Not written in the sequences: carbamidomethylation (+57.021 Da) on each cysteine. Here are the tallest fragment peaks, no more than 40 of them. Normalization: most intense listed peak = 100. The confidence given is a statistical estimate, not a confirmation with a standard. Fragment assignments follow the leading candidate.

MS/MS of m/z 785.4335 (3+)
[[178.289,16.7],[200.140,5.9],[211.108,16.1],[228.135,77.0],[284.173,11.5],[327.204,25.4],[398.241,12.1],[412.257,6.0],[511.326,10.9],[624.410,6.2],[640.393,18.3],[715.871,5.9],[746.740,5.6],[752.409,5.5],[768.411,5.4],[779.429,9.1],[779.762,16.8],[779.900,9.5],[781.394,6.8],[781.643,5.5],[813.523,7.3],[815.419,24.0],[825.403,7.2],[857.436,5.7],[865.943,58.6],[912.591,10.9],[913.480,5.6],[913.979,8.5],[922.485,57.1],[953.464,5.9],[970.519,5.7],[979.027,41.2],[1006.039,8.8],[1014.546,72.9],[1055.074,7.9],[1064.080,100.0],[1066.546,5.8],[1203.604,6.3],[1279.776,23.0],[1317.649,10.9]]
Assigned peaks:
284.17 y2 +HK
825.40 y7
953.46 y8 +Q
1066.55 y9 +L
1203.60 y10 +H
1317.65 y11 +N
715.87 y12++ +I
779.90 y13++ +Q
815.42 y14++ +A
865.94 y15++ +T
922.49 y16++ +L
979.03 y17++ +L
1014.55 y18++ +A
1064.08 y19++ +V
752.41 y20+++ +Q
228.14 b2 +VQ
327.20 b3 +V
398.24 b4 +A
511.33 b5 +L
624.41 b6 +L
857.44 y15-NH3++
913.48 y16-H2O++
913.98 y16-NH3++
970.52 y17-NH3++
1006.04 y18-NH3++
1055.07 y19-H2O++
211.11 b2-NH3
200.14 a2
779.43 precursor-H2O+++
779.76 precursor-NH3+++
412.26 int QVAL
Proposed sequence: VQVALLTAQINHLQGHFAEHK - near certain, 99%
Intensity explained: 87% | Bonds covered: 15 of 20 | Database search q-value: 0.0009 | Organism: Escherichia coli | Order not shown by the fragments: G15-E19, H20-K21

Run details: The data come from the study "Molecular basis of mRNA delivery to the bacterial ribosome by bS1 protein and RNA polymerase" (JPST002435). Organism(s): Escherichia coli. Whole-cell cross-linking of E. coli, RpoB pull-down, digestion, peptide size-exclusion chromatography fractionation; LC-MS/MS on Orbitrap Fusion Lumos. Sample details: fraction: peptide SEC fraction 7. The digest was prepared with trypsin. Instrument: Orbitrap Fusion Lumos (fragmentation by HCD).